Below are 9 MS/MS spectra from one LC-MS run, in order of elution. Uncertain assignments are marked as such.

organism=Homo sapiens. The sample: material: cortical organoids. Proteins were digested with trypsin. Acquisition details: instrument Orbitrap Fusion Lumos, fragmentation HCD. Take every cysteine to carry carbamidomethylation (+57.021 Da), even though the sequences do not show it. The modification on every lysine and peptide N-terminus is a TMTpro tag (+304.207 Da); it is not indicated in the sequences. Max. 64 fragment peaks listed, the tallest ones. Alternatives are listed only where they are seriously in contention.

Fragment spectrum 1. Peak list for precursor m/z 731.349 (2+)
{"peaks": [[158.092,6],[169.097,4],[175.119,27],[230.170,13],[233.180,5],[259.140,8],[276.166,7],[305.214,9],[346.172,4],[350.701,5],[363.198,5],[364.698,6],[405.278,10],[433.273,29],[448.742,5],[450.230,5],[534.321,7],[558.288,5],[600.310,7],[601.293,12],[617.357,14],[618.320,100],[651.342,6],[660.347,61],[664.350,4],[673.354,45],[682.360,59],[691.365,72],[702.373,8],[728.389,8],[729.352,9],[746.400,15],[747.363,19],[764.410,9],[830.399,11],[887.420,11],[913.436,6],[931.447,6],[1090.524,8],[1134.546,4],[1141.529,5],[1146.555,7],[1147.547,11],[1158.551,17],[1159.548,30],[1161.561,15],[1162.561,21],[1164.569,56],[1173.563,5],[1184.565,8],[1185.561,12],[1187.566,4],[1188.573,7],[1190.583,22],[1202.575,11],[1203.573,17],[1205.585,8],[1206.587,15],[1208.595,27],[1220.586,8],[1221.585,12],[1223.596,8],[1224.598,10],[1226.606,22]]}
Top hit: QTT[Phospho]EPASSTR, probability 99%
Calculated mass: 1460.6833 Da | Cleavages seen: 8 of 9 | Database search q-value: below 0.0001 | Organism: Homo sapiens
Annotation: 175.12 -> y1, 276.17 -> y2, 363.20 -> y3, 450.23 -> y4, 618.32 -> y6, 747.36 -> y7, 433.27 -> b1, 534.32 -> b2, 158.09 -> y1-17, 259.14 -> y2-17, 346.17 -> y3-17, 600.31 -> y6-18, 601.29 -> y6-17, 729.35 -> y7-18, 830.40 -> y8-98, 931.45 -> y9-98, 617.36 -> b3-98, 746.40 -> b4-98, 405.28 -> a1, 682.36 -> precursor-98^2, 305.21 -> tag ion

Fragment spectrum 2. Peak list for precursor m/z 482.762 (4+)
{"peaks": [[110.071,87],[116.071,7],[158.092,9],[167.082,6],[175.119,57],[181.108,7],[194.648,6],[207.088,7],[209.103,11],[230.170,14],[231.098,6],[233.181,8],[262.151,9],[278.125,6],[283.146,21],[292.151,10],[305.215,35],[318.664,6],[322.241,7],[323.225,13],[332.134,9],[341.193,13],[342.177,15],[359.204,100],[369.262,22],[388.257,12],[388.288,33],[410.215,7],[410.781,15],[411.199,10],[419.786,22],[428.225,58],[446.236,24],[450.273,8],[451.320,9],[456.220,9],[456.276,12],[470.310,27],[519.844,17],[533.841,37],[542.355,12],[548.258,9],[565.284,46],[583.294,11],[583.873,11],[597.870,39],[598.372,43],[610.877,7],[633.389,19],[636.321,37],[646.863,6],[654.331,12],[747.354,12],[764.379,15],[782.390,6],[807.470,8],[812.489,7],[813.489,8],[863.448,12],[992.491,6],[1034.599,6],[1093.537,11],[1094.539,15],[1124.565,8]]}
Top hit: KTEVQAHS[Phospho]PSR, probability 99%
Calculated mass: 1927.0174 Da | Cleavages seen: 8 of 10 | Organism: Homo sapiens
Annotation: 175.12 -> y1, 262.15 -> y2, 359.20 -> y3, 332.13 -> y5^2, 369.26 -> b1^2, 419.79 -> b2^2, 533.84 -> b4^2, 597.87 -> b5^2, 633.39 -> b6^2, 158.09 -> y1-17, 341.19 -> y3-18, 342.18 -> y3-17, 428.23 -> y4-98, 565.28 -> y5-98, 283.15 -> y5-98^2, 636.32 -> y6-98, 318.66 -> y6-98^2, 764.38 -> y7-98, 863.45 -> y8-98, 992.49 -> y9-98, 1093.54 -> y10-98, 410.78 -> b2-18^2, 181.11 -> int. AH-28, 209.10 -> int. AH, 231.10 -> int. TE, 110.07 -> imm. H, 305.22 -> tag ion, 598.37 -> b5^2 M+1

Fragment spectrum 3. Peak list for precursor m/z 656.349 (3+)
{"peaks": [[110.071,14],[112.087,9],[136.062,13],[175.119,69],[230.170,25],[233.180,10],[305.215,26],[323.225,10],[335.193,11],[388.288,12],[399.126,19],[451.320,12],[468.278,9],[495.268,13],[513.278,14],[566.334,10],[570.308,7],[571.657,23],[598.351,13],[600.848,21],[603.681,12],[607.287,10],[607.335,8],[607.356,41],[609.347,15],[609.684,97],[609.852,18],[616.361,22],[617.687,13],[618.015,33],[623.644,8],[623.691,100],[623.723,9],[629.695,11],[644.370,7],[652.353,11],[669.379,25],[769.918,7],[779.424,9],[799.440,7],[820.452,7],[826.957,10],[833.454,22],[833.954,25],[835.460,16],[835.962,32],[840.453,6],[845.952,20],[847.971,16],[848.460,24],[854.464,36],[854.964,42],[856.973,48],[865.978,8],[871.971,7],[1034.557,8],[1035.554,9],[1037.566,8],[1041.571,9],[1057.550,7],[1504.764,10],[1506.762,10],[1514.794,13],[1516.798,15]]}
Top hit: YSGSKS[Phospho]PGPSRR, probability 85%
Calculated mass: 1966.0283 Da | Cleavages seen: 4 of 11 | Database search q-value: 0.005 | Organism: Homo sapiens
Annotation: 175.12 -> y1, 669.38 -> y6, 335.19 -> y6^2, 468.28 -> b1, 566.33 -> b5^2, 652.35 -> y6-17, 600.85 -> b6-98^2, 847.97 -> b11-98^2, 623.69 -> precursor-98^3, 495.27 -> int. PGPSR, 112.09 -> imm. R-17, 305.22 -> tag ion

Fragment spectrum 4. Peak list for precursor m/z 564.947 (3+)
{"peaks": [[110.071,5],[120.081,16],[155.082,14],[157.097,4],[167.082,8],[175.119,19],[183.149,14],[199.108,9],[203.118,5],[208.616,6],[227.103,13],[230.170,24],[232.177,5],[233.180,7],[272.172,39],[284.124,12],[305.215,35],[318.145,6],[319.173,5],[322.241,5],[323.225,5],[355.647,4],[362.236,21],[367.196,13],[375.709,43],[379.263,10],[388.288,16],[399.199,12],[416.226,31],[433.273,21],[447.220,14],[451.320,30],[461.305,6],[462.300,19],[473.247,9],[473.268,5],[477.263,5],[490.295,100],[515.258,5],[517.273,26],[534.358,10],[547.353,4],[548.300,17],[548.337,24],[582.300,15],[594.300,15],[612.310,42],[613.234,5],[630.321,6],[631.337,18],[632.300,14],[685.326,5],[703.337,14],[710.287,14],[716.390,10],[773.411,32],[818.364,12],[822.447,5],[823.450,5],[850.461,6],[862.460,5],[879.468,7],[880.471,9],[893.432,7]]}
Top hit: GQPEGPLPSSS[Phospho]PR, probability 90%; GQPEGPLPSS[Phospho]SPR, probability 5%
Calculated mass: 1691.8205 Da | Cleavages seen: 8 of 12 | Organism: Homo sapiens
Annotation for the first candidate: 175.12 -> y1, 272.17 -> y2, 613.23 -> y5, 710.29 -> y6, 355.65 -> y6^2, 362.24 -> b1, 490.30 -> b2, 716.39 -> b4, 773.41 -> b5, 515.26 -> y5-98, 612.31 -> y6-98, 822.45 -> y8-98, 879.47 -> y9-98, 473.27 -> b2-17, 462.30 -> a2, 284.12 -> int. PEG, 305.22 -> tag ion

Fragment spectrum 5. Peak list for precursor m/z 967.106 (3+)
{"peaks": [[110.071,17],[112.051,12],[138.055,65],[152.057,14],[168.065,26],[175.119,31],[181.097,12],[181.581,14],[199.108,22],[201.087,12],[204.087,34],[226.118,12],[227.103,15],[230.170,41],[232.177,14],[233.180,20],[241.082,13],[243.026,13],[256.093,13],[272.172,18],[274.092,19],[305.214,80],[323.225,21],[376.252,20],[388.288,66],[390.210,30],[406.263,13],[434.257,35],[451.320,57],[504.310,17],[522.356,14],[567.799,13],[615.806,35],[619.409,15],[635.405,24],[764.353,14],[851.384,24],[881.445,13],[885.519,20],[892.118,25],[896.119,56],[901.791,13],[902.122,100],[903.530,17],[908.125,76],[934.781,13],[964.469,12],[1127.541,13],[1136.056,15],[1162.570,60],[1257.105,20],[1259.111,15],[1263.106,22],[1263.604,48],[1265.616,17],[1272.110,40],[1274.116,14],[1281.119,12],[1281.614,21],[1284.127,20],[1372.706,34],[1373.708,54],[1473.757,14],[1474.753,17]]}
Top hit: EQGT[Phospho]ESRSS[Phospho]TPLPTISSSAENTR, probability 20%; EQGT[Phospho]ES[Phospho]RSSTPLPTISSSAENTR, probability 20%; EQGT[Phospho]ESRSST[Phospho]PLPTISSSAENTR, probability 15%; EQGT[Phospho]ESRS[Phospho]STPLPTISSSAENTR, probability 15%
Annotation for the first candidate: 175.12 -> y1, 390.21 -> y3, 764.35 -> y7, 851.38 -> y8, 964.47 -> y9, 1162.57 -> y11, 1372.71 -> y13, 1473.76 -> y14, 434.26 -> b1, 406.26 -> a1, 305.21 -> tag ion, 1373.71 -> y13 M+1, 1474.75 -> y14 M+1

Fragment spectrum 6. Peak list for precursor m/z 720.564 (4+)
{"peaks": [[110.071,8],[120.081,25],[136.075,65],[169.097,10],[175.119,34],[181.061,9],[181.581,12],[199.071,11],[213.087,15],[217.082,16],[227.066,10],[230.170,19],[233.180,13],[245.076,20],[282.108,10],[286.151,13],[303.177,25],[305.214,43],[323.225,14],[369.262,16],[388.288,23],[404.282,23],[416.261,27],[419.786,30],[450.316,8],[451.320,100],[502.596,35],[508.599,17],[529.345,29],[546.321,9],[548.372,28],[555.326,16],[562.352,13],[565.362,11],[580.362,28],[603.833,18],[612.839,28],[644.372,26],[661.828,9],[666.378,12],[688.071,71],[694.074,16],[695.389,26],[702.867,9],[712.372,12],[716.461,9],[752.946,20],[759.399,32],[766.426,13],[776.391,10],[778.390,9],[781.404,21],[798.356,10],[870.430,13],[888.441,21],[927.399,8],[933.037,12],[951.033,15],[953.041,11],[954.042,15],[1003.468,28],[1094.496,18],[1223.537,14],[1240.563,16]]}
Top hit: KTSS[Phospho]DDES[Phospho]EEDEDDLLQR, probability 55%; KTS[Phospho]SDDES[Phospho]EEDEDDLLQR, probability 35%
Organism: Homo sapiens
Annotation for the first candidate: 175.12 -> y1, 303.18 -> y2, 416.26 -> y3, 529.35 -> y4, 644.37 -> y5, 759.40 -> y6, 888.44 -> y7, 1003.47 -> y8, 369.26 -> b1^2, 419.79 -> b2^2, 661.83 -> b6^2, 286.15 -> y2-17, 870.43 -> y7-18, 555.33 -> b5-98^2, 612.84 -> b6-98^2, 305.21 -> tag ion

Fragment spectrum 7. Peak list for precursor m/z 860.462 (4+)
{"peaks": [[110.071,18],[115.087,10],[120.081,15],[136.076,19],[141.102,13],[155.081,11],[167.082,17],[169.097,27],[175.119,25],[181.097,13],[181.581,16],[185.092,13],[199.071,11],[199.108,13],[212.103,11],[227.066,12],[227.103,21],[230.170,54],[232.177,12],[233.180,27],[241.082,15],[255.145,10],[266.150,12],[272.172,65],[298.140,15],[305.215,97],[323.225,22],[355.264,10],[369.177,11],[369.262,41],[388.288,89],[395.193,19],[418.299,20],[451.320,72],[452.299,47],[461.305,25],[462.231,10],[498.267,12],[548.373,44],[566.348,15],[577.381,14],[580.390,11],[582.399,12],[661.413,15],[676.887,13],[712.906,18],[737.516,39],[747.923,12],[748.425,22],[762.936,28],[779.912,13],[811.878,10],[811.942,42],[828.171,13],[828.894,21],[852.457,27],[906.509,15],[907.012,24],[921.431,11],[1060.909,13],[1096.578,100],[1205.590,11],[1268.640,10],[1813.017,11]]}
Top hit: KPS[Phospho]PSESPEPWKPFPAVSPEPR, probability 55%; KPSPSES[Phospho]PEPWKPFPAVSPEPR, probability 25%; KPSPS[Phospho]ESPEPWKPFPAVSPEPR, probability 10%
Organism: Homo sapiens
Annotation for the first candidate: 175.12 -> y1, 272.17 -> y2, 498.27 -> y4, 852.46 -> y8, 1096.58 -> y10, 906.51 -> y13^2, 737.52 -> b1, 369.26 -> b1^2, 255.15 -> y2-17, 452.30 -> b3-98^2, 120.08 -> imm. F, 305.22 -> tag ion, 907.01 -> y13^2 M+1

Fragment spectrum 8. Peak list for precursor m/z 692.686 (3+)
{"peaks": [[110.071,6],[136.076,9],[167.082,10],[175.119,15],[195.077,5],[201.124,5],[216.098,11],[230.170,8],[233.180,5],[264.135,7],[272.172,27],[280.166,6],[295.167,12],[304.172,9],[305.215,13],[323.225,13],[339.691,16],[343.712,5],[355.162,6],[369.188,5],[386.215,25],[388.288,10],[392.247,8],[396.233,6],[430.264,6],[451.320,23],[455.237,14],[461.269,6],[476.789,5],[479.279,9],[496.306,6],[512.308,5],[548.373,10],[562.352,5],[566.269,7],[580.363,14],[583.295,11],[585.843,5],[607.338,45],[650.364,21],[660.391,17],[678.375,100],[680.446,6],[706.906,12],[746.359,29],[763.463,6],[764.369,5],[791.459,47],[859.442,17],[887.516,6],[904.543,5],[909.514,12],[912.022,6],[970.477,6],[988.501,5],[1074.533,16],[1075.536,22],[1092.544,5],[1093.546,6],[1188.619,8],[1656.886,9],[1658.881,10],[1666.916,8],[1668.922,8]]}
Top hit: SSQALLSQLYQS[Phospho]PNR, probability 99%
Calculated mass: 2075.0373 Da | Cleavages seen: 8 of 14 | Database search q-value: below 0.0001 | Organism: Homo sapiens
Annotation: 175.12 -> y1, 386.22 -> y3, 392.25 -> b1, 479.28 -> b2, 607.34 -> b3, 678.38 -> b4, 791.46 -> b5, 904.54 -> b6, 369.19 -> y3-17, 455.24 -> y4-98, 583.30 -> y5-98, 746.36 -> y6-98, 859.44 -> y7-98, 1074.53 -> y9-98, 461.27 -> b2-18, 887.52 -> b6-17, 763.46 -> a5, 201.12 -> int. LS, 216.10 -> int. SQ, 136.08 -> imm. Y, 305.22 -> tag ion

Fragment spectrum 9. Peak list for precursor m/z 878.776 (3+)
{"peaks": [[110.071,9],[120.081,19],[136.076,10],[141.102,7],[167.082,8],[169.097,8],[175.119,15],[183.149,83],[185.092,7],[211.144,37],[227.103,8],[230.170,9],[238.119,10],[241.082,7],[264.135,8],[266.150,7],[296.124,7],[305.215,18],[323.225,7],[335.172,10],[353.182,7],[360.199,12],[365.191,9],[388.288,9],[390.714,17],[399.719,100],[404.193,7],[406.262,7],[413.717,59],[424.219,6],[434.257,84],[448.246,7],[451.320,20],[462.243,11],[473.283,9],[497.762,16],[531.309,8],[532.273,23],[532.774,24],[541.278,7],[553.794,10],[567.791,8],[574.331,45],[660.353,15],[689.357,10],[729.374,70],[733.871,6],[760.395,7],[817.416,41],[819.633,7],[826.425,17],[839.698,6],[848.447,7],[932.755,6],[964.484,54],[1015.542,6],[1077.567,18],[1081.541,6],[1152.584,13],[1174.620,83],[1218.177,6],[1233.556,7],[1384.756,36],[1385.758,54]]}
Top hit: EPES[Phospho]PPASAPIPLFGADTIGQR, probability 99%
Calculated mass: 2633.3063 Da | Cleavages seen: 14 of 21 | Organism: Homo sapiens
Annotation: 175.12 -> y1, 360.20 -> y3, 473.28 -> y4, 574.33 -> y5, 689.36 -> y6, 760.40 -> y7, 817.42 -> y8, 964.48 -> y9, 1077.57 -> y10, 1174.62 -> y11, 1384.76 -> y13, 434.26 -> b1, 531.31 -> b2, 660.35 -> b3, 729.37 -> b4-98, 826.43 -> b5-98, 1081.54 -> b8-98, 1152.58 -> b9-98, 406.26 -> a1, 141.10 -> int. PA-28, 169.10 -> int. PA, 183.15 -> int. PI-28, 211.14 -> int. PI, 227.10 -> int. PE, 266.15 -> int. PPA, 353.18 -> int. PPAS, 424.22 -> int. PPASA, 120.08 -> imm. F, 305.22 -> tag ion, 1385.76 -> y13 M+1